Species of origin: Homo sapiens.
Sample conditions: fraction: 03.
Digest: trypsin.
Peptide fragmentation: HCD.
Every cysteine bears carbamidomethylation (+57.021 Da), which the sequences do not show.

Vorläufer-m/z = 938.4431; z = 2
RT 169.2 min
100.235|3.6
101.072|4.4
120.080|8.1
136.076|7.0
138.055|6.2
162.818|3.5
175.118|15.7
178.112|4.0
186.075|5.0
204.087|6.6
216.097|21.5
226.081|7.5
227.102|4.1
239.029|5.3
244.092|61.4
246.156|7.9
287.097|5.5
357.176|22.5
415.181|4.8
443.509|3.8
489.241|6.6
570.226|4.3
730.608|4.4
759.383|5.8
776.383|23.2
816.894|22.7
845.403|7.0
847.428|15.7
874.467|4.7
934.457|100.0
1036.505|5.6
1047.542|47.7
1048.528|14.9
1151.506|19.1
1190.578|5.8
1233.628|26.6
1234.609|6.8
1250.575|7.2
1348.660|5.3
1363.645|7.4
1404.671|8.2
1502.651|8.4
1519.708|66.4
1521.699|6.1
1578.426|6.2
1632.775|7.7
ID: NEIN[+0.9840]GNWISASSINEAR
Confidence: strong
Alternative assignments: NEINGN[+0.9840]WISASSINEAR (very weak)
The site of the modification is ambiguous.
Molecular formula: C78H122N24O30
Matched intensity: 72%
Protein's organism: Homo sapiens
Stretches of unproven order: N1-E2, G5-N6, S11-I13, N14-E15
Peak assignments, taking the likeliest candidate: {"y(9)": 934.457, "y(14)": 1519.708, "b(2)": 244.092, "y(10)": 1047.542, "y(11)": 1233.628, "y(7)": 776.383, "y(15)²⁺": 816.894, "b(3)": 357.176, "a(2)": 216.097, "y(8)": 847.428, "y(1)": 175.118, "y(13)": 1404.671, "y(2)": 246.156, "y(15)": 1632.775, "b(2)-H2O": 226.081, "y(4)": 489.241, "int. N[+0.9840]GN": 287.097, "int. EIN[+0.9840]G": 415.181}